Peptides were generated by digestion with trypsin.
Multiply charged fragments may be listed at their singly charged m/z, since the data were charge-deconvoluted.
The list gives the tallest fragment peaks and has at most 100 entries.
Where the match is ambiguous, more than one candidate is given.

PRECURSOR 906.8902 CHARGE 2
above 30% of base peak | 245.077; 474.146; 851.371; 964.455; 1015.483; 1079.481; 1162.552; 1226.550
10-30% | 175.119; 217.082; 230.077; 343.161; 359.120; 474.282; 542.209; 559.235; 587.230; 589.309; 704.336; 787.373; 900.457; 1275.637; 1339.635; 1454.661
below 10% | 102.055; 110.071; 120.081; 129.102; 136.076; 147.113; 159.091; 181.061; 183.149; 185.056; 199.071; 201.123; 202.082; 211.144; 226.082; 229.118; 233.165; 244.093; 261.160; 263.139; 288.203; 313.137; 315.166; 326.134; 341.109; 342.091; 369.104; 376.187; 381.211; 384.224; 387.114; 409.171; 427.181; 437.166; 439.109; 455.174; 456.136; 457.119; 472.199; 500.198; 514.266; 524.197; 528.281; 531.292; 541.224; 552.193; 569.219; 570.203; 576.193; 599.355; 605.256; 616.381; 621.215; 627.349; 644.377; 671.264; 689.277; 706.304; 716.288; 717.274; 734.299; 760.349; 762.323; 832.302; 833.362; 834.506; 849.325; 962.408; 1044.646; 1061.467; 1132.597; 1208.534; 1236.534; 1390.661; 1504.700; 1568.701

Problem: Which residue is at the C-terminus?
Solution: R (arginine).

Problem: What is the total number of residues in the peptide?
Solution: 14 residues in total.

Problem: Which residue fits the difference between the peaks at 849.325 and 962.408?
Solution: A residue mass of 113.084, that of leucine or isoleucine (L/I), matches the observed gap of 113.083.

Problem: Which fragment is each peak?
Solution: 175.119 -> y_1 +R | 288.203 -> y_2 +L | 474.282 -> y_3 +W | 589.309 -> y_4 +D | 704.336 -> y_5 +D | 851.371 -> y_6 +M[Oxidation] | 964.455 -> y_7 +I | 1079.481 -> y_8 +D | 1226.550 -> y_9 +F | 1339.635 -> y_10 +L | 1454.661 -> y_11 +D | 1568.701 -> y_12 +N | 245.077 -> b_2 +DE | 359.120 -> b_3 +N | 474.146 -> b_4 +D | 587.230 -> b_5 +L | 734.299 -> b_6 +F | 849.325 -> b_7 +D | 962.408 -> b_8 +I | 787.373 -> y_6-CH4SO | 833.362 -> y_6-H2O | 900.457 -> y_7-CH4SO | 1015.483 -> y_8-CH4SO | 1061.467 -> y_8-H2O | 1162.552 -> y_9-CH4SO | 1208.534 -> y_9-H2O | 1275.637 -> y_10-CH4SO | 1390.661 -> y_11-CH4SO | 1504.700 -> y_12-CH4SO | 341.109 -> b_3-H2O | 342.091 -> b_3-NH3 | 456.136 -> b_4-H2O | 457.119 -> b_4-NH3 | 569.219 -> b_5-H2O | 570.203 -> b_5-NH3 | 716.288 -> b_6-H2O | 717.274 -> b_6-NH3 | 832.302 -> b_7-NH3 | 217.082 -> a_2 | 559.235 -> a_5 | 706.304 -> a_6 | 201.123 -> DL-CO internal | 202.082 -> ND-CO internal | 226.082 -> EN-H2O internal | 229.118 -> DL internal | 230.077 -> ND internal | 233.165 -> LF-CO internal | 244.093 -> EN internal | 261.160 -> LF internal | 343.161 -> NDL internal | 376.187 -> DLF internal | 102.055 -> imm E | 120.081 -> imm F | 159.091 -> imm W

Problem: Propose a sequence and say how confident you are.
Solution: DENDLFDIM[Oxidation]DDWLR
Match confidence: very strong, 99%

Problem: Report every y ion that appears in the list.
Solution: y1, y2, y3, y4, y5, y6, y7, y8, y9, y10, y11 and y12.